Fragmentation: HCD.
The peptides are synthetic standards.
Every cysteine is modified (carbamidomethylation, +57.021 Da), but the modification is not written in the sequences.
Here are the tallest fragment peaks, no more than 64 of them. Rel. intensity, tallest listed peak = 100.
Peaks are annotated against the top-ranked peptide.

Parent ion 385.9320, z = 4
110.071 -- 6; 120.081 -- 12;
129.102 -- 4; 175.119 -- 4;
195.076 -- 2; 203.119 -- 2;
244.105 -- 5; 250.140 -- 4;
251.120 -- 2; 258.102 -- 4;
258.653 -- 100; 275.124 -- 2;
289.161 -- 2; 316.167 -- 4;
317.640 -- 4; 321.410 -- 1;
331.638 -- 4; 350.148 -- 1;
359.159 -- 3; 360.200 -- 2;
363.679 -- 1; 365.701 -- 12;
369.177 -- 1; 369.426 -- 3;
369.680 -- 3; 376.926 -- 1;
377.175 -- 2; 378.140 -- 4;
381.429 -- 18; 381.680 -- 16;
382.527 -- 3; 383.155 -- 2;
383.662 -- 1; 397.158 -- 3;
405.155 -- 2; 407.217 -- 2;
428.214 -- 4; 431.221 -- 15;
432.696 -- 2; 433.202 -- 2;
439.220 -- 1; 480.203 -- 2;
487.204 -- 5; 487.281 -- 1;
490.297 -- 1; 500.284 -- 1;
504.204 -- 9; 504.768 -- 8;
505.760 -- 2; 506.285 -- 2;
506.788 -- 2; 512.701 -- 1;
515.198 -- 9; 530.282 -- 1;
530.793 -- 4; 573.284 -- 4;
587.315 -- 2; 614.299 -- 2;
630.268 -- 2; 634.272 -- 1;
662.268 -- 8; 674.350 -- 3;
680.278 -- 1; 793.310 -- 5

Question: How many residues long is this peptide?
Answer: Residues: 12.

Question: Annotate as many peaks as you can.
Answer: Imm-H = 110.071, Imm-F = 120.081, y1 = 175.119, y4-17^2 = 250.140, b4-18^2 = 258.102, y4^2 = 258.653, int(HH) = 275.124, y2 = 289.161, y5^2 = 316.167, y10^4 = 321.410, b5-18^2 = 331.638, y6^2 = 365.701, b3-18 = 378.140, p-18^4 = 381.429, p-18^4 M+1 = 381.680, y9^3 = 382.527, b6-18^2 = 397.158, y10^3 = 428.214, y7^2 = 431.221, b8-18^2 = 504.204, b4-18 = 515.198, y9^2 = 573.284, y5-17 = 614.299, b5-18 = 662.268, b5 = 680.278, b6-18 = 793.310

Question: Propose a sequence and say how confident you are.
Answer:
  EEHHFMVDARNR: 0.99